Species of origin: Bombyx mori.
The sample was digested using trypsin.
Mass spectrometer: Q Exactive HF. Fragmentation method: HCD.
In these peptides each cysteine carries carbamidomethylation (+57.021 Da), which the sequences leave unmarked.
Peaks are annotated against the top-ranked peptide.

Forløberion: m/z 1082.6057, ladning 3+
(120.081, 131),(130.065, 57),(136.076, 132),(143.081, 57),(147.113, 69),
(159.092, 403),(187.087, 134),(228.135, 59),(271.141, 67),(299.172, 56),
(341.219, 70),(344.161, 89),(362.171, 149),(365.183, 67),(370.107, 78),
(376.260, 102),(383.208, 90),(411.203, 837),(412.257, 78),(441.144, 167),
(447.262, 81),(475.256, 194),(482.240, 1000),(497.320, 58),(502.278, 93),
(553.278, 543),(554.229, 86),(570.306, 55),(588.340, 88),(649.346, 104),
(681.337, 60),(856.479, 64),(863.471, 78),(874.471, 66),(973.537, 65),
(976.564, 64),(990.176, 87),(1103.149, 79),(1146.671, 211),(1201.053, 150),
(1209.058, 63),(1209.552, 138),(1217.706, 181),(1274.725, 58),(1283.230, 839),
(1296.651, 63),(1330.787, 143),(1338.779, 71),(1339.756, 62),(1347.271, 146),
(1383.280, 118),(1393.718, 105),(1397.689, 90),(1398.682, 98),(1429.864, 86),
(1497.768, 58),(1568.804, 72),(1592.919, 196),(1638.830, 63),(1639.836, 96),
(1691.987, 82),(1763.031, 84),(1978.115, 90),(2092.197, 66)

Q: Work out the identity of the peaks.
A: 120.081 -> imm(F) | 136.076 -> imm(Y) | 143.081 -> int AA | 147.113 -> y1 | 159.092 -> imm(W) | 271.141 -> int AAQ | 299.172 -> int QAV | 341.219 -> int VLAG | 344.161 -> int PTY-H2O | 362.171 -> int PTY | 383.208 -> a3 | 411.203 -> b3 | 447.262 -> int YVLA | 475.256 -> int PTYI | 482.240 -> b4 | 502.278 -> y4 | 553.278 -> b5 | 588.340 -> int PTYII | 649.346 -> y5 | 681.337 -> b6 | 863.471 -> y7 | 976.564 -> y8 | 1146.671 -> y10 | 1217.706 -> y11 | 1274.725 -> y23-NH3^2+ | 1283.230 -> y23^2+ | 1330.787 -> y12 | 1347.271 -> y24^2+ | 1429.864 -> y13 | 1592.919 -> y14 | 1691.987 -> y15 | 1763.031 -> y16 | 1978.115 -> y18

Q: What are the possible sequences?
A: (-17.03)-QLWAAQPTYIISQAVYVLAGLLTLFHAFK 0.99

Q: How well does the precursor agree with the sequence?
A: By calculation the m/z is 1082.5969, which means an error of +8.1 ppm.